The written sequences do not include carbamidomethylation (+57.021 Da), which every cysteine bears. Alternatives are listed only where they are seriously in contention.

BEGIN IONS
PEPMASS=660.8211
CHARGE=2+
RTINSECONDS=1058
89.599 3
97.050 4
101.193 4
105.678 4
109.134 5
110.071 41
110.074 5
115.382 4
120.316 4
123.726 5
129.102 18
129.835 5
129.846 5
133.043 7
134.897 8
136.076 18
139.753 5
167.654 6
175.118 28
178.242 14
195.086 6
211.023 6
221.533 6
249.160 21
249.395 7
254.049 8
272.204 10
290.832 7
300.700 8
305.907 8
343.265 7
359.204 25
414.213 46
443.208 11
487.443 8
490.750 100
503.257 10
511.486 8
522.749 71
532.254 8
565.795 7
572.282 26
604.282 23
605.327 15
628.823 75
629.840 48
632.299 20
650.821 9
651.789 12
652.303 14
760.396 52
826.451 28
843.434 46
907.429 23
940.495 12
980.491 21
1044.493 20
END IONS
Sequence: IYHM(+15.99)KEQAER (confidence 0.99)
PTMs: oxidation on M4
Intensity explained: 64%
Backbone bonds with an ion: 7 of 9
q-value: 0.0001
Observed mass: 1319.628 Da
Identified fragments: 175.118 -> y1; 503.257 -> y4; 632.299 -> y5; 760.396 -> y6; 907.429 -> y7; 1044.493 -> y8; 522.749 -> y8^2; 604.282 -> y9^2; 414.213 -> b3; 843.434 -> y7-64; 980.491 -> y8-64; 490.750 -> y8-64^2; 572.282 -> y9-64^2; 249.160 -> a2; 628.823 -> parent-64^2; 652.303 -> parent-17^2; 110.071 -> immonium H; 136.076 -> immonium Y

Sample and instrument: Origin (species): Prevotella intermedia ATCC 25611 = DSM 20706. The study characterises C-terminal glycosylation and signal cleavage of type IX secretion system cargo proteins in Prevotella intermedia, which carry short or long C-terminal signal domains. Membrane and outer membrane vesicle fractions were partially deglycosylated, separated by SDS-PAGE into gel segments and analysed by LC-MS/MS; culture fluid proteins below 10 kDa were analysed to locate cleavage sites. Sample conditions: strain: ATCC 25611; medium: brain-heart infusion and tryptic soy broth with hemin, vitamin K and cysteine; time: 24 h growth. Digestion was done with trypsin. Data acquired on Orbitrap Fusion Lumos.